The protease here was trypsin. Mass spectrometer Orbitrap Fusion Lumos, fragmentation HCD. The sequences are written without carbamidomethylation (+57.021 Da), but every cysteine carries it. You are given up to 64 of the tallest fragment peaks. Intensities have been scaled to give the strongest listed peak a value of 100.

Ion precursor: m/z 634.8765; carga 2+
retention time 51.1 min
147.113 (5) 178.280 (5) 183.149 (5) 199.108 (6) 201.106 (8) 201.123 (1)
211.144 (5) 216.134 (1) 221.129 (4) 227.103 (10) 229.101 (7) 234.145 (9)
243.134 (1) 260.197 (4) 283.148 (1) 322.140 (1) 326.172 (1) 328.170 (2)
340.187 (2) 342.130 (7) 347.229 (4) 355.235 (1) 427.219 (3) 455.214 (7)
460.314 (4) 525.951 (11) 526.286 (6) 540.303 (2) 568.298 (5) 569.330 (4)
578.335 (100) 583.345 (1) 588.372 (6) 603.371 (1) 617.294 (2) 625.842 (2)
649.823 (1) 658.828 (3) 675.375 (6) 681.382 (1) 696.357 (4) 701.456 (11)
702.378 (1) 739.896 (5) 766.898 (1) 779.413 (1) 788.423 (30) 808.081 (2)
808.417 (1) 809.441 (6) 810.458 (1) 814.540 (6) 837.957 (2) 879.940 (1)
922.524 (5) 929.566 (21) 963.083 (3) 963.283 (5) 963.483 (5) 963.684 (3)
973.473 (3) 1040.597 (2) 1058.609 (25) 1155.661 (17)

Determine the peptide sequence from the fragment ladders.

In neutral form, the 2+ precursor at m/z 634.8765 has a mass of 1267.738 Da.

In the y series, reading runs from the C-terminus and begins at water plus a proton (19.018):
y1 147.113: +128.095 = K
y2 234.145: +87.032 = S
y3 347.229: +113.084 = L/I
y4 460.314: +113.085 = L/I
y5 588.372: +128.058 = Q
y6 701.456: +113.084 = L/I
y7 814.540: +113.084 = L/I
y8 929.566: +115.026 = D
y9 1058.609: +129.043 = E
y10 1155.661: +97.052 = P
From the last y ion up to MH+: 113.08 = L/I

b series from the N-terminal end, starting value H+ (1.007):
b2 211.144: +210.137 = a gap consistent with L/I + P
b3 340.187: +129.043 = E
b4 455.214: +115.027 = D
b5 568.298: +113.084 = L/I
b6 681.382: +113.084 = L/I
b7 809.441: +128.059 = Q
b8 922.524: +113.083 = L/I
Last b ion to MH+ minus water: 328.21 = residues not identified by this step

The spectrum matches IPEDILQLLSK, whose calculated mass is 1267.739 Da. The mass differences alone cannot distinguish L from I.

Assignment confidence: very high, 99%
Interpreted peaks: 578.335: y10++; 1058.609: y9+; 929.566: y8+; 1155.661: y10+; 701.456: y6+; 227.103: int. PE; 234.145: y2+; 455.214: b4+; 342.130: int. PED; 814.540: y7+; 199.108: int. PE-CO; 809.441: b7+; 588.372: y5+; 922.524: b8+; 147.113: y1+; 183.149: a2+; 568.298: b5+; 211.144: b2+; 569.330: y10-H2O++; 460.314: y4+; 347.229: y3+; 696.357: int. PEDILQ; 427.219: a4+; 540.303: a5+; 340.187: b3+; 1040.597: y9-H2O+; 216.134: y2-H2O+; 355.235: int. ILQ; 681.382: b6+; 201.123: int. LS